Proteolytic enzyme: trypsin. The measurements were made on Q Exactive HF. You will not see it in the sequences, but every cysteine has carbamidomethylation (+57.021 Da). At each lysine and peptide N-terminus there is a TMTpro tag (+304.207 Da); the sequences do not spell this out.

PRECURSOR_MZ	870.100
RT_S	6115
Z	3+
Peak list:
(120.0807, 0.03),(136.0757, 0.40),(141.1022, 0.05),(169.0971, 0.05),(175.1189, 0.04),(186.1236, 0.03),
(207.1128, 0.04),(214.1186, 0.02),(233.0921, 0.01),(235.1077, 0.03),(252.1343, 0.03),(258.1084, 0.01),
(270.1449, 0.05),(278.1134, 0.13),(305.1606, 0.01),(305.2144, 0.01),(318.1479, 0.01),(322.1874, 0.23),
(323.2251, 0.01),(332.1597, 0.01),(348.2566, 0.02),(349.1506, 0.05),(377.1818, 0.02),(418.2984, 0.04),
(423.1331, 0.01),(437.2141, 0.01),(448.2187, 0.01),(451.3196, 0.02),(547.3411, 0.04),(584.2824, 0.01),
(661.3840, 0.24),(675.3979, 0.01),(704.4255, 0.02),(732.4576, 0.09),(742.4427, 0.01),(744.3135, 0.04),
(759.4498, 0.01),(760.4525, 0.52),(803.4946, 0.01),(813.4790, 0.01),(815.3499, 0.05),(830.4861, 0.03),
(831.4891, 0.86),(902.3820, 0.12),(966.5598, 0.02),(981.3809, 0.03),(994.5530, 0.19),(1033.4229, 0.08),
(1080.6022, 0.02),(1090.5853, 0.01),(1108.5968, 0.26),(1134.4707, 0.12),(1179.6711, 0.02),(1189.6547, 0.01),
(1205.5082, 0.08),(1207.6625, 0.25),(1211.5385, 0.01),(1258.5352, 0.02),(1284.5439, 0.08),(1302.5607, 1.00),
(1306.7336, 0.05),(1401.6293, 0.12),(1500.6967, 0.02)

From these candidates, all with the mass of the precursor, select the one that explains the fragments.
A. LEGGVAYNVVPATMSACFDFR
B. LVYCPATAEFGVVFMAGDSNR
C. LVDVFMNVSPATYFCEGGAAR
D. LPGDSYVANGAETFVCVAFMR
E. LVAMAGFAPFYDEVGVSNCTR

A fits best. Matching the b and y ions to the spectrum gives 22 for A, 2 for B, 2 for C, 2 for D and 3 for E.

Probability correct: 99%
Peak identities: 175.1189 -> y(1) | 322.1874 -> y(2) | 437.2141 -> y(3) | 584.2824 -> y(4) | 744.3135 -> y(5) | 815.3499 -> y(6) | 902.3820 -> y(7) | 1033.4229 -> y(8) | 1134.4707 -> y(9) | 1205.5082 -> y(10) | 1302.5607 -> y(11) | 1401.6293 -> y(12) | 1500.6967 -> y(13) | 418.2984 -> b(1) | 547.3411 -> b(2) | 661.3840 -> b(4) | 760.4525 -> b(5) | 831.4891 -> b(6) | 994.5530 -> b(7) | 1108.5968 -> b(8) | 1207.6625 -> b(9) | 1306.7336 -> b(10) | 305.1606 -> y(2)-NH3 | 1284.5439 -> y(11)-H2O | 742.4427 -> b(5)-H2O | 813.4790 -> b(6)-H2O | 1090.5853 -> b(8)-H2O | 1189.6547 -> b(9)-H2O | 732.4576 -> a(5) | 803.4946 -> a(6) | 966.5598 -> a(7) | 1080.6022 -> a(8) | 1179.6711 -> a(9) | 141.1022 -> internal-PA-CO | 169.0971 -> internal-PA | 186.1236 -> internal-NV-CO | 207.1128 -> internal-AY-CO | 214.1186 -> internal-NV | 235.1077 -> internal-AY | 252.1343 -> internal-PAT-H2O | 270.1449 -> internal-PAT | 278.1134 -> internal-YN | 349.1506 -> internal-AYN | 377.1818 -> internal-YNV | 423.1331 -> internal-CFD | 448.2187 -> internal-VAYN | 120.0807 -> imm. F | 136.0757 -> imm. Y | 305.2144 -> cleaved tag